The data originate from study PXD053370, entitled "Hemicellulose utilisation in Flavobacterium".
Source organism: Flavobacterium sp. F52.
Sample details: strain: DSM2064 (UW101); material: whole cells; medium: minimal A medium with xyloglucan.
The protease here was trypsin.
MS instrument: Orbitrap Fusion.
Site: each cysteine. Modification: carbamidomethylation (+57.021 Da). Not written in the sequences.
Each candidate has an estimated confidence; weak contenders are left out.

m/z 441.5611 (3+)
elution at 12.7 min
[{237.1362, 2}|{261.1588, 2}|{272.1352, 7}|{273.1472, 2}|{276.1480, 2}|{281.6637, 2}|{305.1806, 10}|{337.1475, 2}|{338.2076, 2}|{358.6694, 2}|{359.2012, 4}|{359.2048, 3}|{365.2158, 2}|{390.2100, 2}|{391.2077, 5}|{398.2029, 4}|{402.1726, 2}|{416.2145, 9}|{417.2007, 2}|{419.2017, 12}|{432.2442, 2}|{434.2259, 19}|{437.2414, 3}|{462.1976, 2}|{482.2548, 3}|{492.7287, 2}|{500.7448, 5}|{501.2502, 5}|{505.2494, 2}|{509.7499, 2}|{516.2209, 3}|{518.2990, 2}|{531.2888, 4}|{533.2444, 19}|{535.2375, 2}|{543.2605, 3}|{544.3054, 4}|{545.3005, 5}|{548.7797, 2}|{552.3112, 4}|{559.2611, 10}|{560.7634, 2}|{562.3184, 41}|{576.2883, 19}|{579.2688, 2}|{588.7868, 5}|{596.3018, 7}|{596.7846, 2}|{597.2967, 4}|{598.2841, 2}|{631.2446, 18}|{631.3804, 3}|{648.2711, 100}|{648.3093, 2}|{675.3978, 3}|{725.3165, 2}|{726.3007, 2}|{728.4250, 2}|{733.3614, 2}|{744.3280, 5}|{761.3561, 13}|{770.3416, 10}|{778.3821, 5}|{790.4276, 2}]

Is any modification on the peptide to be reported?
The answer is no.

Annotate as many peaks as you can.
305.1806 y3, 434.2259 y4, 562.3184 y5, 281.6637 y5++, 675.3978 y6, 338.2076 y6++, 790.4276 y7, 272.1352 b2, 419.2017 b3, 533.2444 b4, 648.2711 b5, 761.3561 b6, 509.7499 b8++, 588.7868 b10++, 416.2145 y4-H2O, 417.2007 y4-NH3, 544.3054 y5-H2O, 273.1472 y5-NH3++, 402.1726 b3-NH3, 516.2209 b4-NH3, 631.2446 b5-NH3, 744.3280 b6-NH3, 500.7448 b8-H2O++, 391.2077 a3, 505.2494 a4, 733.3614 a6, 501.2502 b8-H2O++ isotope

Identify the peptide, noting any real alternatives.
RDFNDIKETGK - 99%

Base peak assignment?
The ion b5 accounts for m/z 648.2711: the first 5 residues (RDFND), charge 1+.